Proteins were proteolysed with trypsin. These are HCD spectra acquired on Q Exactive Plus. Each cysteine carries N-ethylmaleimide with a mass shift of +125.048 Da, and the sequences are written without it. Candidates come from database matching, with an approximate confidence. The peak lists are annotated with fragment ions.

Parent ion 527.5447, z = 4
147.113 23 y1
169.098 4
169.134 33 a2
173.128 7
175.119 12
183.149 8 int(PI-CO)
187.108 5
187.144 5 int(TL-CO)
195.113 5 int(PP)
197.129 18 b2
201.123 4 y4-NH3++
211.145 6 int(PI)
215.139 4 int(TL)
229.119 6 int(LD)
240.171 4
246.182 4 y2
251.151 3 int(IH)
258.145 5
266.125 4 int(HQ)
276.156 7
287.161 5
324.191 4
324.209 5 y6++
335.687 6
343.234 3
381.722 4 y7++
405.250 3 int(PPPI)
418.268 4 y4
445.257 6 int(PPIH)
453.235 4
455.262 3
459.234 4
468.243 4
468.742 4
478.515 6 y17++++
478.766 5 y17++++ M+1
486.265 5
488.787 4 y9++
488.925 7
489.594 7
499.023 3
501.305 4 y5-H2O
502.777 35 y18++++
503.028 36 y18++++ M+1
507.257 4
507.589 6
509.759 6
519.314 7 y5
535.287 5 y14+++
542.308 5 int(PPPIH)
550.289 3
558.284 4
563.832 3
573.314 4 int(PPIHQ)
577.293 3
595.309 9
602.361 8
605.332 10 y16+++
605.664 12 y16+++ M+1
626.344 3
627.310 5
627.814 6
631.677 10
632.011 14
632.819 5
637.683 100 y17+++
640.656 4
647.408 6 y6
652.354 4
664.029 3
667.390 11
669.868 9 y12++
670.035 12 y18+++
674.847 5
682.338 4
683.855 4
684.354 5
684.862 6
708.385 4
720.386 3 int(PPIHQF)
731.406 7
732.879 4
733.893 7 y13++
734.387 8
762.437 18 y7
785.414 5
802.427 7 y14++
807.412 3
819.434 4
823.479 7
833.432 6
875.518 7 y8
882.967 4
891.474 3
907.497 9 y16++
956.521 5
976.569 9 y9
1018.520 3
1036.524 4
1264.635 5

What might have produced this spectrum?
VPPPIHQFSQTLDKTTAVK
Match confidence: high
Alternative assignments: none found